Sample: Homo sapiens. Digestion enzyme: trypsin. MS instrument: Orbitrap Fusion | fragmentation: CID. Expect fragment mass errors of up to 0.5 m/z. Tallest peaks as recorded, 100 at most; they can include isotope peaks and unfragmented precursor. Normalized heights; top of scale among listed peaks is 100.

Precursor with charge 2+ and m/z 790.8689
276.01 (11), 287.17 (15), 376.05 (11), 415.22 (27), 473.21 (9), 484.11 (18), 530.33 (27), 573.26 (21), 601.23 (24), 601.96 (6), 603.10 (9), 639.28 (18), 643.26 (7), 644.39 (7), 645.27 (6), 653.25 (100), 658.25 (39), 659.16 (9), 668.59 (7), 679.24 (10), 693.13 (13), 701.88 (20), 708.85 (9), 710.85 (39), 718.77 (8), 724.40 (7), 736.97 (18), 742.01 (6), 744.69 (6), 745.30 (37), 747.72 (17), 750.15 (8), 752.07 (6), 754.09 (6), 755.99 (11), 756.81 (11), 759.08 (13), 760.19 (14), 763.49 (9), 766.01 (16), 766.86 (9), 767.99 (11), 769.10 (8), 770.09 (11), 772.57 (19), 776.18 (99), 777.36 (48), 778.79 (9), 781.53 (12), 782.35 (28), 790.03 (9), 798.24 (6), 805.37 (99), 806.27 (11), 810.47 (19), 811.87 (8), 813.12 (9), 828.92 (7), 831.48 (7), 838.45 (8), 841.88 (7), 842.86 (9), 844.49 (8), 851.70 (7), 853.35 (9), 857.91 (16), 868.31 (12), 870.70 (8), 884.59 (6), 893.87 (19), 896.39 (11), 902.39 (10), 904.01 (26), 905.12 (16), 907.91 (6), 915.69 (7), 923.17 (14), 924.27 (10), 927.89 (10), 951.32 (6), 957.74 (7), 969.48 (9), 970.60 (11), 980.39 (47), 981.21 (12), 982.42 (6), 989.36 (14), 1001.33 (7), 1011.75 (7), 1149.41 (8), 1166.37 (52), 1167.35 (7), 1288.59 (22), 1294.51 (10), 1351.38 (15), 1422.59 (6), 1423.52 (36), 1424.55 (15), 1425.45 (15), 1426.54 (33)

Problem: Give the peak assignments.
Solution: 276.01 [y2 +PC(cam)], 679.24 [y5 +SC(cam)R], 776.18 [y6 +P], 923.17 [y7 +F], 980.39 [y8 +G], 1166.37 [y9 +W], 1294.51 [y10 +Q], 287.17 [b1 +(tmt)-G], 415.22 [b2 +Q], 601.23 [b3 +W], 658.25 [b4 +G], 805.37 [b5 +F], 902.39 [b6 +P], 989.36 [b7 +S], 1149.41 [b8 +C(cam)], 653.25 [b9++ +R], 1288.59 [b9-NH3], 573.26 [a3], 659.16 [b4 isotope], 777.36 [y6 isotope], 806.27 [b5 isotope], 924.27 [y7 isotope], 981.21 [y8 isotope], 1167.35 [y9 isotope]

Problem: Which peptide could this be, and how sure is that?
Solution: (tmt)-GQWGFPSC(cam)RPC(cam) 99%